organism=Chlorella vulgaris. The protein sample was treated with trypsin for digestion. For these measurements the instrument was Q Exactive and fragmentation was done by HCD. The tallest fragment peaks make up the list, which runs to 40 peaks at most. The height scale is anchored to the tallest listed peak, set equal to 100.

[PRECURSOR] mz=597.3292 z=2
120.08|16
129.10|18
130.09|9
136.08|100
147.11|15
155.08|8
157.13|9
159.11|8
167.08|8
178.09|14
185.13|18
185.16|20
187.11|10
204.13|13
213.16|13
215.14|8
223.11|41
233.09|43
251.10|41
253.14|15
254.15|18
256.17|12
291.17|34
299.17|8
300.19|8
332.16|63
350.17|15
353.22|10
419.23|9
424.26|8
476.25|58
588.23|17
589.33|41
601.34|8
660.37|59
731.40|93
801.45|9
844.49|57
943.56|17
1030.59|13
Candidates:
1) YSVLAALGQSGK: 99%
Modified residues: none; Formula: C53H88N14O17; Precursor error: -1.1 ppm; Cleavages seen: 11 of 11; Source protein: Uncharacterized protein (D9Q98_002867, A0A9D4TUC4)
Peak labels: 129.10 (y1-H2O), 130.09 (y1-NH3), 136.08 (imm Y), 147.11 (y1), 157.13 (int(LA-CO)), 185.13 (int(LA)), 185.16 (int(VL-CO)), 187.11 (y2-NH3), 204.13 (y2), 213.16 (int(VL)), 223.11 (a2), 233.09 (b2-H2O), 251.10 (b2), 256.17 (int(LAA)), 291.17 (y3), 299.17 (int(LGQ)), 300.19 (int(SVL)), 332.16 (b3-H2O), 350.17 (b3), 419.23 (y4), 476.25 (y5), 589.33 (y6), 660.37 (y7), 731.40 (y8), 844.49 (y9), 943.56 (y10), 1030.59 (y11)